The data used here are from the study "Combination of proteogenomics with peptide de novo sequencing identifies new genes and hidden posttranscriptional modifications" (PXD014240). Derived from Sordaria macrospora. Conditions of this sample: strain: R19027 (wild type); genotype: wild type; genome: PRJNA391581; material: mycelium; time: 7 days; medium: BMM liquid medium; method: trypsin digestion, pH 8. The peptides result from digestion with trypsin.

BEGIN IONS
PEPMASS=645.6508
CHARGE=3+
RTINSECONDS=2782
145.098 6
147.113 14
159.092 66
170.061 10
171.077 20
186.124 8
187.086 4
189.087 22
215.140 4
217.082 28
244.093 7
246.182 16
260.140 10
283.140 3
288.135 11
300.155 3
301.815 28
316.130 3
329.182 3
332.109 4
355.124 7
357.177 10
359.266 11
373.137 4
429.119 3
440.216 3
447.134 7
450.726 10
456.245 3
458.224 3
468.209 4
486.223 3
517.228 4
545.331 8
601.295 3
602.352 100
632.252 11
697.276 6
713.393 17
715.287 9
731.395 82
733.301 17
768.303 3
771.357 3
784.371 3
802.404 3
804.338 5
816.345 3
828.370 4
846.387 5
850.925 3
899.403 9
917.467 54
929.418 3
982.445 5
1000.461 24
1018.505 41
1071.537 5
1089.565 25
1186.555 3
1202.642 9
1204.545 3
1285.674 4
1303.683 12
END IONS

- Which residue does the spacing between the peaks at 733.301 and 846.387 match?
  The match is leucine or isoleucine (L/I): gap 113.086, residue mass 113.084.

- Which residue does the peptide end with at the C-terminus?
  Lysine (K)

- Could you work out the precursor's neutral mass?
  The m/z less the proton mass (1.00728), all multiplied by 3, is 1933.931 Da.

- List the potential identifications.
  * TDDN(+0.98)GKTIATWEGGEIVK	0.90

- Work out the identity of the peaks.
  {"y1": 147.11, "y2": 246.18, "y3": 359.27, "y5": 545.33, "y6": 602.35, "y7": 731.40, "y8": 917.47, "y10": 1089.57, "y11": 1202.64, "y12": 1303.68, "b2": 217.08, "b3": 332.11, "b4": 447.13, "b6": 632.25, "b7": 733.30, "b8": 846.39, "b11": 1204.55, "y8-NH3^2+": 450.73, "y10-H2O": 1071.54, "y12-H2O": 1285.67, "y16-H2O^2+": 850.93, "b7-H2O": 715.29, "b8-H2O": 828.37, "b9-H2O": 899.40, "b10-H2O": 1000.46, "a2": 189.09, "int. GK": 186.12, "int. TI": 215.14, "int. EGG": 244.09, "int. TW-CO": 260.14, "int. TW": 288.14, "int. GEI": 300.16, "int. WE": 316.13, "int. GGEI": 357.18, "int. EGGE": 373.14, "Imm-W": 159.09}

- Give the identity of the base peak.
  m/z 602.352: y6, the last 6 residues (GGEIVK), charge 1+.

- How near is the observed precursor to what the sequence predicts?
  Calc. m/z 645.6496, error +1.9 ppm.